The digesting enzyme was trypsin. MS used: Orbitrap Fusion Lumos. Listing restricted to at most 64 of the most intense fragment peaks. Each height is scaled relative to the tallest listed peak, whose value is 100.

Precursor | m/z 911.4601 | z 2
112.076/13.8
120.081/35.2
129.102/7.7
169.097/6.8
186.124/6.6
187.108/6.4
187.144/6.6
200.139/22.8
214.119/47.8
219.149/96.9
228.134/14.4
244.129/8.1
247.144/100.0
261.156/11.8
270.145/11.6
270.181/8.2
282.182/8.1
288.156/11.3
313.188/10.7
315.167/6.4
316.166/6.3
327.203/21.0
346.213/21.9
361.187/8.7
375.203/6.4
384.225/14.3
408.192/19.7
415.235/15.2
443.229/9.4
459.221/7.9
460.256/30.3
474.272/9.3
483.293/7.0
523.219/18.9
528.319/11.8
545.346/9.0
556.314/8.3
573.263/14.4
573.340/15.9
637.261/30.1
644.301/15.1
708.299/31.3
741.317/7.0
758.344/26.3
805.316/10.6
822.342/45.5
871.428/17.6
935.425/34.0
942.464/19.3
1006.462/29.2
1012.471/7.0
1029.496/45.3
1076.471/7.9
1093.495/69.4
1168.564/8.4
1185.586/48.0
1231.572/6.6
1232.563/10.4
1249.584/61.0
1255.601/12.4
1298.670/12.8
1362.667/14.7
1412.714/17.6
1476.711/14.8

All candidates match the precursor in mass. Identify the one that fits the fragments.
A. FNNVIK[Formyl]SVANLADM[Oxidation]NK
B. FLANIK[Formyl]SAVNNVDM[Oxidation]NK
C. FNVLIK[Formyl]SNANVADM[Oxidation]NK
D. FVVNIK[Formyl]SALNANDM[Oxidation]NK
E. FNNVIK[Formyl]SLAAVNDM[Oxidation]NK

It is D, FVVNIK[Formyl]SALNANDM[Oxidation]NK. Match counts for b and y ions: 3 for A, 3 for B, 5 for C, 16 for D and 4 for E.

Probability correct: 0.90
Peak labels: b2 at 247.144 | a2 at 219.149 | y10 at 1093.495 | y11 at 1249.584 | y11-64 at 1185.586 | int VN at 214.119 | y7 at 822.342 | y10-64 at 1029.496 | imm F at 120.081 | y8 at 935.425 | y6 at 708.299 | b4 at 460.256 | y5 at 637.261 | y9 at 1006.462 | y7-64 at 758.344 | int NI-28 at 200.139 | b3 at 346.213 | int VNI at 327.203 | y3 at 408.192 | y9-64 at 942.464 | y4 at 523.219 | y8-64 at 871.428 | y13-64 at 1412.714 | b5 at 573.340 | y6-64 at 644.301 | y13 at 1476.711 | y12 at 1362.667 | int NI at 228.134 | y5-64 at 573.263 | int NIK[Formyl] at 384.225 | y12-64 at 1298.670 | y2 at 261.156 | int VVN at 313.188 | y7-17 at 805.316 | y11-17 at 1232.563 | b4-17 at 443.229 | a5 at 545.346 | b5-17 at 556.314 | int IK[Formyl] at 270.181 | y2-17 at 244.129 | y4-64 at 459.221 | y10-17 at 1076.471 | y1-18 at 129.102 | int VNIK[Formyl] at 483.293 | y11-18 at 1231.572 | int VN-28 at 186.124 | int K[Formyl]SA at 315.167